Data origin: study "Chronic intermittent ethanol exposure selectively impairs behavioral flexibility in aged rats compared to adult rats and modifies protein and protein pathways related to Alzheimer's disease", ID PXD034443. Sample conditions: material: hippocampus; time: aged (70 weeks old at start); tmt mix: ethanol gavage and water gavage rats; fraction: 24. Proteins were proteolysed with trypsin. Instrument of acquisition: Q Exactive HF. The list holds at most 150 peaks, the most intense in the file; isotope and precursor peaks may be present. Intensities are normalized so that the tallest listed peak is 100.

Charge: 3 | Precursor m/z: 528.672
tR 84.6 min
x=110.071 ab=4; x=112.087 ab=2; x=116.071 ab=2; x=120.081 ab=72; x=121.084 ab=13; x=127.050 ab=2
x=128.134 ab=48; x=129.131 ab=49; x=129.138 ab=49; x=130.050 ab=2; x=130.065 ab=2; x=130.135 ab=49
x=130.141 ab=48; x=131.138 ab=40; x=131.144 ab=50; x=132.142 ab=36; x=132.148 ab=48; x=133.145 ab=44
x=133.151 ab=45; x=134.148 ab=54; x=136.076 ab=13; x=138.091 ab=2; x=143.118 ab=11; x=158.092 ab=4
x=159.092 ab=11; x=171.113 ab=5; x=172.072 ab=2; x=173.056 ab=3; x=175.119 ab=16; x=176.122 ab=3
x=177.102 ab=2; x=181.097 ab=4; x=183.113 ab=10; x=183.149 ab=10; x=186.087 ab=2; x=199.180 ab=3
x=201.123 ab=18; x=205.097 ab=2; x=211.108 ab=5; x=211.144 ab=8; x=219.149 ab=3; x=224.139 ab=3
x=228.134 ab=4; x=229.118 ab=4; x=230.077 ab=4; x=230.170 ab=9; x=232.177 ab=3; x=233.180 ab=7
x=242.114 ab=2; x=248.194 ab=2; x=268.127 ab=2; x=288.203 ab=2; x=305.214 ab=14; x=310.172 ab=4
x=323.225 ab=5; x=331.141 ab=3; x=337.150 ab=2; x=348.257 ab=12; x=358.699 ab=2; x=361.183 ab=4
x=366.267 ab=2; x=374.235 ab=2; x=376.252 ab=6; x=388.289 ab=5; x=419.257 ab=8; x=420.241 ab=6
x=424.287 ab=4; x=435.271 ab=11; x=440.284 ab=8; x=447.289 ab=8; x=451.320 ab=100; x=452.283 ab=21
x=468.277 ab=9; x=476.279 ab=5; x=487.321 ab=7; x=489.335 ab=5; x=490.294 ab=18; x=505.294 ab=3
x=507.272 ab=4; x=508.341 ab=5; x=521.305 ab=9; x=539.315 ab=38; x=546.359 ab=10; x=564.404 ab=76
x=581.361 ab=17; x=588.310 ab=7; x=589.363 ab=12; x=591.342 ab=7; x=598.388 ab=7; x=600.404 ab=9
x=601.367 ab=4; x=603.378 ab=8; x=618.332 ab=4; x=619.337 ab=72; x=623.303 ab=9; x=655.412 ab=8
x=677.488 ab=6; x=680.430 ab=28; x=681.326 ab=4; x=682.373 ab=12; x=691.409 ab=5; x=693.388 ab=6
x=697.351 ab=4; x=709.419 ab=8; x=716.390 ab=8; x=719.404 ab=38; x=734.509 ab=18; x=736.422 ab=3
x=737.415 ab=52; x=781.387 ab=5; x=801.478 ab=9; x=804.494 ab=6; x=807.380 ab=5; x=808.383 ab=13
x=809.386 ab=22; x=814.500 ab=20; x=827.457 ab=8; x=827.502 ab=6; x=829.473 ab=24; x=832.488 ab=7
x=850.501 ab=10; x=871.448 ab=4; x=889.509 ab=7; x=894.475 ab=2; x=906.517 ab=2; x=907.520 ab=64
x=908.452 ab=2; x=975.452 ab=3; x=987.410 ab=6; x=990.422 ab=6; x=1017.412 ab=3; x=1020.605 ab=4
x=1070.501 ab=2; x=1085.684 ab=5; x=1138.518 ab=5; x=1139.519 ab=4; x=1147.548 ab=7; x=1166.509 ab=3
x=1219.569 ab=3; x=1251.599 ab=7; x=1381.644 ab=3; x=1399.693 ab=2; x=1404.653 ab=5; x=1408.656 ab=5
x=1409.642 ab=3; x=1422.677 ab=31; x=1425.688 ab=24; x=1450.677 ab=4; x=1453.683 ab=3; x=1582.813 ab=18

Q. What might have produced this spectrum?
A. (tmtpro)-FSPTLGILK(tmtpro)
Assignment confidence: very high

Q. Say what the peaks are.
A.
| m/z | ion |
|---|---|
| 120.081 | imm(F) |
| 121.084 | imm(F) isotope |
| 128.134 | reporter |
| 129.131 | reporter |
| 129.138 | reporter |
| 130.135 | reporter |
| 130.141 | reporter |
| 131.138 | reporter |
| 131.144 | reporter |
| 132.142 | reporter |
| 132.148 | reporter |
| 133.145 | reporter |
| 133.151 | reporter |
| 134.148 | reporter |
| 305.214 | cleaved tag |
| 424.287 | a1 |
| 451.320 | y1 |
| 452.283 | b1 |
| 521.305 | b2-H2O |
| 539.315 | b2 |
| 564.404 | y2 |
| 677.488 | y3 |
| 709.419 | a4 |
| 719.404 | b4-H2O |
| 734.509 | y4 |
| 737.415 | b4 |
| 832.488 | b5-H2O |
| 850.501 | b5 |
| 889.509 | b6-H2O |
| 907.520 | b6 |
| 1020.605 | b7 |

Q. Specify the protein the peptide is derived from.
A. Ankyrin repeat domain 29 (Ankrd29, A0A8I6A693), residues 233 to 241 (shared; other genes: 1).

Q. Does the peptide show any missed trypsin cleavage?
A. None present.

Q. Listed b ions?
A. b1, b2, b4, b5, b6 and b7.